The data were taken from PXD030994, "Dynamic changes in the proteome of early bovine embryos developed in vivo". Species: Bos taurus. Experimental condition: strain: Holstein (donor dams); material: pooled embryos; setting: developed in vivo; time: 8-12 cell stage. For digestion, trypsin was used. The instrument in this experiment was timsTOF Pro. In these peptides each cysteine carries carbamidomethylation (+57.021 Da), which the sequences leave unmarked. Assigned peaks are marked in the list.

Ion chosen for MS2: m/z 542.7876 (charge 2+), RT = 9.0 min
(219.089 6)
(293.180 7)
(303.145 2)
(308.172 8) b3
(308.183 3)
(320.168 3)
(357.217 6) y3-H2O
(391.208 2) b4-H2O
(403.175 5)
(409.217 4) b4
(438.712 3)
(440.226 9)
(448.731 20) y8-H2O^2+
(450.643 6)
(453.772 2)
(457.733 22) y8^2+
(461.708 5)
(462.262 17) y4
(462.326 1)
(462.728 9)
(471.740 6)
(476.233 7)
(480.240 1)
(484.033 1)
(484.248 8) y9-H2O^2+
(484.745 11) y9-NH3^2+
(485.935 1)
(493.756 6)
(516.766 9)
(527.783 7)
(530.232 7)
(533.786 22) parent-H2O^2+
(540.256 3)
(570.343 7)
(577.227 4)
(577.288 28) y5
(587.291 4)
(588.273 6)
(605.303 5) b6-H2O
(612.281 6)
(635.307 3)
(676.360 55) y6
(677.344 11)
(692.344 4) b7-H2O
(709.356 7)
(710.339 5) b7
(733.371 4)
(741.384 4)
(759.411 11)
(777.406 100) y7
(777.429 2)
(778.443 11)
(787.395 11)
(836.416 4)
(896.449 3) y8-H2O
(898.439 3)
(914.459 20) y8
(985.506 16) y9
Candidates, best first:
1) VAHTVDSLSR [99%]
Mods: none
Precursor error: -6.1 ppm
Matched intensity: 63%
Cleavages seen: 7 of 9
Species: Bos taurus